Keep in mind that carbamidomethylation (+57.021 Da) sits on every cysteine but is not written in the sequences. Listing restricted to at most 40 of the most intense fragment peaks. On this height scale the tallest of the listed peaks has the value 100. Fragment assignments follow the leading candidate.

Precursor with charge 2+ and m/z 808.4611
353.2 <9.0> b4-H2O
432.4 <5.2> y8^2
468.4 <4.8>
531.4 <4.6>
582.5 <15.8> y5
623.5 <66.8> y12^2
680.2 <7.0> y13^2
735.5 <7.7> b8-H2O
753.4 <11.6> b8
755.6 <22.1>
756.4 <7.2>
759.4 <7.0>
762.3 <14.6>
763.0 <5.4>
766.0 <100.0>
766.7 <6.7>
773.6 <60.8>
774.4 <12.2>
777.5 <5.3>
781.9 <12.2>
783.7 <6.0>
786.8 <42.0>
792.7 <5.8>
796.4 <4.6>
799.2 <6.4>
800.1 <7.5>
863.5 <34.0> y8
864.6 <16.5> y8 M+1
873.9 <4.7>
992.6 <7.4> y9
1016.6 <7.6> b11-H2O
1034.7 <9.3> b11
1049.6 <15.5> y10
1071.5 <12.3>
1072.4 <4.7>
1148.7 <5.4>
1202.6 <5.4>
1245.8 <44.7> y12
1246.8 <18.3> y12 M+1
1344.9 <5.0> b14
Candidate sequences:
1. GLSLPVGEPAINPVPR - 99%
Elemental formula: C73H122N20O21
Error: -1.0 ppm
Bonds covered: 7 of 15
From protein: Cobalt-precorrin-5B C(1)-methyltransferase (cbiD, A0ABT5UQF6)
Protein positions: 114-129
Organism: Eubacterium limosum
Observed mass: 1614.908 Da
Order not shown by the fragments: G1-S3, P5-V6, P9-I11, N12-V14, P15-R16

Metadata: Species sampled: Eubacterium limosum. Peptides were produced with trypsin as the protease. Acquired on Orbitrap Fusion. MS2 resolution: low (0.5 m/z tolerance).